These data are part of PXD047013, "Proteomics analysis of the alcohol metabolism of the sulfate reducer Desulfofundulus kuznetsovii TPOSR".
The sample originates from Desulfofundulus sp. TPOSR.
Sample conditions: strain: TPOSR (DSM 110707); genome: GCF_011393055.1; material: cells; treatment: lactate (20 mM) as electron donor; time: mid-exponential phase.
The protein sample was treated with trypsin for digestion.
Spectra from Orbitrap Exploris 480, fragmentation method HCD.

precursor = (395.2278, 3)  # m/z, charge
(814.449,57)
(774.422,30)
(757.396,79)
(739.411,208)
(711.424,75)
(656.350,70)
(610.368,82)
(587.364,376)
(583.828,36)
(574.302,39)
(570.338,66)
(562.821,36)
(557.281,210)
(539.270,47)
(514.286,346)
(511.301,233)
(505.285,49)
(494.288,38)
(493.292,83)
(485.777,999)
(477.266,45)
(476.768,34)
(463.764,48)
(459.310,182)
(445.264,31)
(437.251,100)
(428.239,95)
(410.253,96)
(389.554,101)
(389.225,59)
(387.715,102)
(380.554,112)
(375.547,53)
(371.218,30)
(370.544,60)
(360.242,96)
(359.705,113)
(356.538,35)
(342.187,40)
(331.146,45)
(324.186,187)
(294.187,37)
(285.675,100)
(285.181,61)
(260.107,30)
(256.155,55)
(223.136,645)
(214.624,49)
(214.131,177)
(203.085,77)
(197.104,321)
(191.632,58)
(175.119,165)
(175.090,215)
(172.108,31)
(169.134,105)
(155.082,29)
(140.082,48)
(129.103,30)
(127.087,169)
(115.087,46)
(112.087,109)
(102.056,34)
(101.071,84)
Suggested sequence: GRPVTVENRR (very strong)
Molecular formula: C48H86N20O15; Theoretical neutral mass: 1182.6582 Da; Intensity explained: 60%; Bonds covered: 7 of 9; Observed mass: 1182.662 Da
Fragment annotation: y1 = 175.119; y3 = 445.264; y3(2+) = 223.136; y4 = 574.302; y6 = 774.422; y6(2+) = 387.715; y7(2+) = 437.251; y8(2+) = 485.777; y8(3+) = 324.186; b2 = 214.131; b4 = 410.253; b5 = 511.301; b5(2+) = 256.155; b6 = 610.368; b7 = 739.411; b9(2+) = 505.285; y3-NH3 = 428.239; y3-NH3(2+) = 214.624; y4-NH3 = 557.281; y5-NH3 = 656.350; y6-NH3 = 757.396; y8-H2O(2+) = 476.768; y8-NH3(2+) = 477.266; b2-NH3 = 197.104; b5-H2O = 493.292; p-H2O(3+) = 389.225; p-NH3(3+) = 389.554; imm E = 102.056; imm R-NH3 = 112.087